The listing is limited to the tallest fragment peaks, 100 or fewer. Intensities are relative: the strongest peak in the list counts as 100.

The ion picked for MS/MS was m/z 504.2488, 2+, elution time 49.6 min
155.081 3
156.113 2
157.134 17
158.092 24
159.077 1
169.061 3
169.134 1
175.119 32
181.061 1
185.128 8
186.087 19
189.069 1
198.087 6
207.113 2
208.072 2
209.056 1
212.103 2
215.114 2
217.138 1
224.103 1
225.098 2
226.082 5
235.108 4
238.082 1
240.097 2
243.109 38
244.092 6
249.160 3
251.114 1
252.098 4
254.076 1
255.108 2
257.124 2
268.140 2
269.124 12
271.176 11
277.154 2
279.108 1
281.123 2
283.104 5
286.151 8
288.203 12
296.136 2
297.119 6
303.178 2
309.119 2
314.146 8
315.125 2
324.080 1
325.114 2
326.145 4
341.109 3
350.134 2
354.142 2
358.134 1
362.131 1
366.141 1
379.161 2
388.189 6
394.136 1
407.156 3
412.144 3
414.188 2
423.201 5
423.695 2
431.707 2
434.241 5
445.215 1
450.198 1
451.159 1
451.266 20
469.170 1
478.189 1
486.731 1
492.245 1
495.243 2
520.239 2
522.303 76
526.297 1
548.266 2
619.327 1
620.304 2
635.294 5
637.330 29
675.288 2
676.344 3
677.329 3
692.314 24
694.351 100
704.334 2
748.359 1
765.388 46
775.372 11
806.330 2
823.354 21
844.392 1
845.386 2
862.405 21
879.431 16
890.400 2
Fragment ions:
175.119,y(1) +R
288.203,y(2) +L
451.266,y(3) +Y
522.303,y(4) +A
637.330,y(5) +D
694.351,y(6) +G
765.388,y(7) +A
879.431,y(8) +N
243.109,b(3) +GAN
314.146,b(4) +A
158.092,y(1)-NH3
271.176,y(2)-NH3
434.241,y(3)-NH3
620.304,y(5)-NH3
676.344,y(6)-H2O
677.329,y(6)-NH3
748.359,y(7)-NH3
862.405,y(8)-NH3
431.707,y(8)-NH3++
225.098,b(3)-H2O
226.082,b(3)-NH3
296.136,b(4)-H2O
297.119,b(4)-NH3
354.142,b(5)-NH3
469.170,b(6)-NH3
215.114,a(3)
286.151,a(4)
495.243,precursor-H2O++
186.087,int(AN)
207.113,int(AY-CO)
235.108,int(AY)
244.092,int(AGD)
249.160,int(YL-CO)
257.124,int(ANA)
277.154,int(YL)
350.134,int(DAY)
358.134,int(NAGD)
407.156,int(GDAY)
Shortlist:
1. GANAGDAYLR | high
Elemental formula: C42H66N14O15; Calculated monoisotopic mass: 1006.4832 Da; Mass error: -0.2 ppm; Backbone bonds with an ion: 8 of 9; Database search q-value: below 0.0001; Source protein: Xanthine dehydrogenase family protein, medium subunit (SPOA0412, Q5LKG9); Observed mass: 1006.483 Da; Order not fixed by the main ion series: G1-A2

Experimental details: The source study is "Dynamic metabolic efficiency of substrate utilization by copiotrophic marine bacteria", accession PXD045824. Species in the dataset: Alteromonas macleodii and Ruegeria pomeroyi DSS-3. Sample details: strain: DSS-3; material: cells; medium: acetate. Digested with trypsin. Mass spectrometer used: Orbitrap Fusion.